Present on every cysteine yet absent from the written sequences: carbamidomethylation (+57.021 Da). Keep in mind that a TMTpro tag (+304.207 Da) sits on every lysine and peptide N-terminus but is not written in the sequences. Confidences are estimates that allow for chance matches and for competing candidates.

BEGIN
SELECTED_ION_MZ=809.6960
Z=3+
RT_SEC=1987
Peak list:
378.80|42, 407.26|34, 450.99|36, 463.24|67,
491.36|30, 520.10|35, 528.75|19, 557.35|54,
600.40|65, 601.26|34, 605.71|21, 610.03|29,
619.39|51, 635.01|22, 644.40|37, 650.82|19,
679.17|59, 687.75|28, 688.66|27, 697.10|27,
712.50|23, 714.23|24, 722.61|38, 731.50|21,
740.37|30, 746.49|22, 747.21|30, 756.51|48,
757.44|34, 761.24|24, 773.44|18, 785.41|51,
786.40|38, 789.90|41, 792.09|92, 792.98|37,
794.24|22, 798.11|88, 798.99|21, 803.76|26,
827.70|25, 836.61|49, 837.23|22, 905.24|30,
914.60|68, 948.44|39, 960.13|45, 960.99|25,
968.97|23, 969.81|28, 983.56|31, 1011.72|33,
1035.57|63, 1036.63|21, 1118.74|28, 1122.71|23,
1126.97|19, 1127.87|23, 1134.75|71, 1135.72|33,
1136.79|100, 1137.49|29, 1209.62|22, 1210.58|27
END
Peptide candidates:
1) GEQHGSSSGSSSSYGQHGSGSR | 99%
Mods: only the fixed ones
Chemical formula: C89[13C]7H148N32[15N]2O40
Calculated mass: 2426.0768 Da
Mass error: -4.4 ppm
Share of listed intensity explained: 42%
Bond coverage: 13 of 21
Protein match: Hornerin (HRNR, Q86YZ3)
Residues the ladder does not order: G1-E2, S7-S10, G15-Q16, S19-S21
Matched peaks: 463.24 = y(5) | 600.40 = y(6) | 785.41 = y(8) | 948.44 = y(9) | 1035.57 = y(10) | 1209.62 = y(12) | 605.71 = y(12)^2+ | 836.61 = y(18)^2+ | 905.24 = y(19)^2+ | 968.97 = y(20)^2+ | 491.36 = b(2) | 619.39 = b(3) | 756.51 = b(4) | 378.80 = b(4)^2+ | 407.26 = b(5)^2+ | 450.99 = b(6)^2+ | 610.03 = b(10)^2+ | 697.10 = b(12)^2+ | 740.37 = b(13)^2+ | 914.60 = b(16)^2+ | 1011.72 = b(18)^2+ | 1126.97 = b(21)^2+ | 731.50 = b(13)-18^2+ | 803.76 = precursor-18^3+ | 601.26 = y(6) iso1 | 1036.63 = y(10) iso1

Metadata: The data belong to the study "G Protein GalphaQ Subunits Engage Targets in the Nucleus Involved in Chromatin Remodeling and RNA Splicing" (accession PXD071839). Organism of origin: Homo sapiens. Experimental condition: strain: HEK293A; material: cells; extract: streptavidin pulldown of biotinylated proteins; multiplexed conditions: Galphaq(Q209L)-TurboID, Galphaq(wild type)-TurboID, TurboID-CaaX control. Enzyme used for proteolysis: trypsin. Instrument: Orbitrap Fusion; fragmentation: CID. The fragment scans are low resolution (about ±0.5 m/z).